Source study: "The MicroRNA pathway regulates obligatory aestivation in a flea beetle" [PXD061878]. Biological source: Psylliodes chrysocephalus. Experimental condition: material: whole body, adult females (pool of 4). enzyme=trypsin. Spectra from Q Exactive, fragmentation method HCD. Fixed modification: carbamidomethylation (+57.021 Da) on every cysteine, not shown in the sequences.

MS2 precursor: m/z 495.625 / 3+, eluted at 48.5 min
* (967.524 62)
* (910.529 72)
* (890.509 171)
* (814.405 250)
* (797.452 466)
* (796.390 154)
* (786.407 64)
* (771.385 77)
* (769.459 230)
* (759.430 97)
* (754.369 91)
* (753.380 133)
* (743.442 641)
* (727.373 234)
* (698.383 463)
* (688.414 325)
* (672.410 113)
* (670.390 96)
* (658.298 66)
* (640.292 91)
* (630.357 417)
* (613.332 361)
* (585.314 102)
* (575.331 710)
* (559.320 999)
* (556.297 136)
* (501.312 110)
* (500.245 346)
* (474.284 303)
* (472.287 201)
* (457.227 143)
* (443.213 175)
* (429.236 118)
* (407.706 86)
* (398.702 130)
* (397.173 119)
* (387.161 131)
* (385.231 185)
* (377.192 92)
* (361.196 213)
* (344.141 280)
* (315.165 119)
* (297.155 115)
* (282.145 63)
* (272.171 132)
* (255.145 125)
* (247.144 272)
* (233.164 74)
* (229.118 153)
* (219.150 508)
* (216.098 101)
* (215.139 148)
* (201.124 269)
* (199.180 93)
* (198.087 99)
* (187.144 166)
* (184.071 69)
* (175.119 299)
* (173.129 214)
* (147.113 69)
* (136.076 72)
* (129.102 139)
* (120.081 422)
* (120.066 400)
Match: IIREEGVLTLWR [0.99]
Mods: none | Elemental formula: C68H113N19O18 | Monoisotopic mass: 1483.8511 Da | Intensity explained: 24% | Bond coverage: 6 of 11 | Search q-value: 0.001 | Taxon: Psylliodes chrysocephalus | Precursor neutral mass: 1483.853 Da | Order not fixed by the main ion series: I1-G6
Labelled peaks:
- 175.119: y(1)
- 361.196: y(2)
- 474.284: y(3)
- 575.331: y(4)
- 688.414: y(5)
- 698.383: b(6)
- 797.452: b(7)
- 910.529: b(8)
- 199.180: a(2)
- 670.390: a(6)
- 769.459: a(7)
Likely interfering peptide: RDDLLNSLSSIPR [z=3] - y(2) 272.171, b(3) 387.161, y(4) 472.287, b(4) 500.245, y(5) 559.320, b(5) 613.332, b(6) 727.373, b(7) 814.405